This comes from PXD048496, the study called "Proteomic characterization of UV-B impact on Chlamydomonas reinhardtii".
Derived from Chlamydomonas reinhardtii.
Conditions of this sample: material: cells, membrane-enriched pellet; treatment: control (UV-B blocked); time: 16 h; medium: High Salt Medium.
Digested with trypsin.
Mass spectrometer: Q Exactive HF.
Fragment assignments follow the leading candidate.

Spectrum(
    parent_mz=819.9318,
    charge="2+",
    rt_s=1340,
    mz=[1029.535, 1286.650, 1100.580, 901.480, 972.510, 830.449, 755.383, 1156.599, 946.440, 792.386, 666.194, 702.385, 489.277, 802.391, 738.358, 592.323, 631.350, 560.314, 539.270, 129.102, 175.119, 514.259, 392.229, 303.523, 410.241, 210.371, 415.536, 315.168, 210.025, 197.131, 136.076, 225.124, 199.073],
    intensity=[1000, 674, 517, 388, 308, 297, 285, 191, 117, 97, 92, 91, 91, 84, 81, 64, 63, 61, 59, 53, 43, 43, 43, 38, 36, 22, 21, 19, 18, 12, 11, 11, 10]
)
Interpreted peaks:
ion	m/z
y1	175.119
y5	489.277
y6	560.314
y7	631.350
y8	702.385
y9	830.449
y10	901.480
y11	972.510
y12	1029.535
y13	1100.580
y15	1286.650
b2	225.124
b4	410.241
b4-H2O	392.229
b9-NH3	792.386
a2	197.131
int KGE	315.168
Peptide call: [Gln->pyro-Glu]-QLKGEAGAAQAAAATAAR
Confidence: almost certain
Chemical formula: C68H115N23O24
Mass error: +0.3 ppm
Bond coverage: 13 of 17
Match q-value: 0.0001
From protein: Enhancer of mRNA-decapping protein 4 C-terminal domain-containing protein (CHLRE_12g553100v5, A0A2K3D603)
Location: 1192-1209
Organism: Chlamydomonas reinhardtii
Measured neutral mass: 1637.849 Da
Stretches of unproven order: Q1-L2, A14-A17